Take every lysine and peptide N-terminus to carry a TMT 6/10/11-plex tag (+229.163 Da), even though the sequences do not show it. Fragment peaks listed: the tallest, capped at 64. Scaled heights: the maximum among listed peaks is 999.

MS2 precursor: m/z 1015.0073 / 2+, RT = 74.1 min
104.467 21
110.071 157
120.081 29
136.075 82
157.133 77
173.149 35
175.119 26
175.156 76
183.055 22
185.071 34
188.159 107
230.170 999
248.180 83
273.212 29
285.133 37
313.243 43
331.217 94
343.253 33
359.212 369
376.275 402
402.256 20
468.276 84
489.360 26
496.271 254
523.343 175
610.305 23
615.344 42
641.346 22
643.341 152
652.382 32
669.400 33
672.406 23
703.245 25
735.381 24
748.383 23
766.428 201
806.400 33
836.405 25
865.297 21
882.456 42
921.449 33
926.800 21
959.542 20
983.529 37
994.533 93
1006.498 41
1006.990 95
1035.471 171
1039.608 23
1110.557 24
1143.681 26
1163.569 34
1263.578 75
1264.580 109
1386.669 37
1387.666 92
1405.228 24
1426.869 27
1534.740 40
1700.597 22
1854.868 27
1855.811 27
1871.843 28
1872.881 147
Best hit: EHFYNDLDNEFK [firm]
PTMs: only the fixed ones; Monoisotopic mass: 2027.9995 Da; Share of listed intensity explained: 69%; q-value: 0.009; Protein's organism: Plasmodium falciparum
Fragment annotation: intact tag = 230.170; y1 = 376.275; b1 = 359.212; b2 = 496.271; y4 = 766.428; y2 = 523.343; b6 = 1035.471; imm H = 110.071; b3 = 643.341; b8 iso1 = 1264.580; a1 = 331.217; y6 = 994.533; a2 = 468.276; imm Y = 136.075; b8 = 1263.578; a3 = 615.344; p-NH3(2+) = 1006.498; y9 = 1386.669; internal HF = 285.133; b4 = 806.400; y3 = 652.382; imm F = 120.081

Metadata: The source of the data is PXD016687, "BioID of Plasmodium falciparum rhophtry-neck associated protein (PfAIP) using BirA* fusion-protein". The specimen is from Plasmodium falciparum. The proteins had been digested by trypsin.